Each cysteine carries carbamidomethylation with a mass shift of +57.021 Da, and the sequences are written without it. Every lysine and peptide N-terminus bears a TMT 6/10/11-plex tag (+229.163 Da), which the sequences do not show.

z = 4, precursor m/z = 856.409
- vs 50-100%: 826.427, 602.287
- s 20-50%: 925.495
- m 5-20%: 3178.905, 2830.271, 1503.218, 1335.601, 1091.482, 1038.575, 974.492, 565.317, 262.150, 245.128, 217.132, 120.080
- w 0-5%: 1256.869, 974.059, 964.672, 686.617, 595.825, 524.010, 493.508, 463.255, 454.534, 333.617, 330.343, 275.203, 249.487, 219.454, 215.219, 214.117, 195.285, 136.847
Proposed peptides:
- STFFNVLTNSQASAENFPFCTIDPNESR: 0.90
Modifications: only the fixed ones
Formula: C147[13C]4H225N38[15N]O50S
Theoretical neutral mass: 3421.6088 Da
Protein: Obg-like ATPase 1 (OLA1, Q9NTK5)
Taxon: Homo sapiens
Observed mass: 3421.607 Da
Residues whose order the peaks leave open: S1-F3, F4-N5, T8-F17, P18-F19, C20-D23, P24-E26, S27-R28
Fragment annotation: imm(F) at 120.080 | internal NV at 214.117 | internal FP-CO at 217.132 | internal FP at 245.128 | y2 at 262.150 | b3 at 565.317 | y5 at 602.287 | b5 at 826.427 | b6 at 925.495 | b7 at 1038.575 | y9 at 1091.482 | y11 at 1335.601

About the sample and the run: The specimen is from Homo sapiens. The study examines early signaling and protein abundance changes during epithelial-mesenchymal transition of human induced pluripotent stem cell-derived retinal pigment epithelium monolayers. EMT was induced by enzymatic dissociation or by co-treatment with TGF-beta and TNF-alpha, and the proteome and phosphoproteome were measured at 1 hour and 12 hours. Ten samples were multiplexed with TMT 10-plex. Sample details: strain: hiPSC-derived retinal pigment epithelium (from IMR-90 fibroblast iPSCs); material: cells. Digestion enzyme: trypsin. Data acquired on Q Exactive. These are deconvoluted peaks, so an ion of higher charge, the precursor included, can appear at its 1+ m/z.